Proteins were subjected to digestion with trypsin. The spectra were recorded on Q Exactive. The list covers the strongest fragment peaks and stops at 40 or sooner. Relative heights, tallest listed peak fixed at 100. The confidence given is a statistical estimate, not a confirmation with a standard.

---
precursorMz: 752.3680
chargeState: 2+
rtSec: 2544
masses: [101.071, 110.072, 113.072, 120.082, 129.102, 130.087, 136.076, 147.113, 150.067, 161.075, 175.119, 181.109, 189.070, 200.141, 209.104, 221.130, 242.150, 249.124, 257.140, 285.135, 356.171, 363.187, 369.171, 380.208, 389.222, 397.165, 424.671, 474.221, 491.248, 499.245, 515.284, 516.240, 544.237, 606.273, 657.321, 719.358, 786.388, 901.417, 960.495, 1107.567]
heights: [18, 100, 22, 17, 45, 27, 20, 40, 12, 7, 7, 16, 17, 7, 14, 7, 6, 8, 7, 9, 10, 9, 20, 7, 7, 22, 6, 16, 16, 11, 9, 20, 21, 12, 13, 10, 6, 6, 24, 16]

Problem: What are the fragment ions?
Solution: Imm-Q = 101.071, Imm-H = 110.072, Imm-F = 120.082, y1-H2O = 129.102, y1-NH3 = 130.087, y1 = 147.113, a2 = 161.075, int(AH-CO) = 181.109, b2 = 189.070, int(AH) = 209.104, int(LQ) = 242.150, int(HF-CO) = 257.140, int(HF) = 285.135, int(AHF) = 356.171, y3 = 363.187, a4 = 369.171, b4 = 397.165, y4-NH3 = 474.221, y4 = 491.248, a5 = 516.240, b5 = 544.237, y5 = 606.273, b6 = 657.321, y6 = 719.358, y8 = 960.495, y9 = 1107.567

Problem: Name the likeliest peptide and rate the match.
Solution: GMAHFLQIDQSEK (99%)

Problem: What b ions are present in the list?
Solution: b2, b4, b5 and b6.

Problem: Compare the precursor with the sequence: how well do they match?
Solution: The deviation from the calculated m/z of 752.3667 is +1.8 ppm.

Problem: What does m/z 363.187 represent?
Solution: The peak at m/z 363.187 is the ion y3, which here means the last 3 residues (SEK), charge 1+.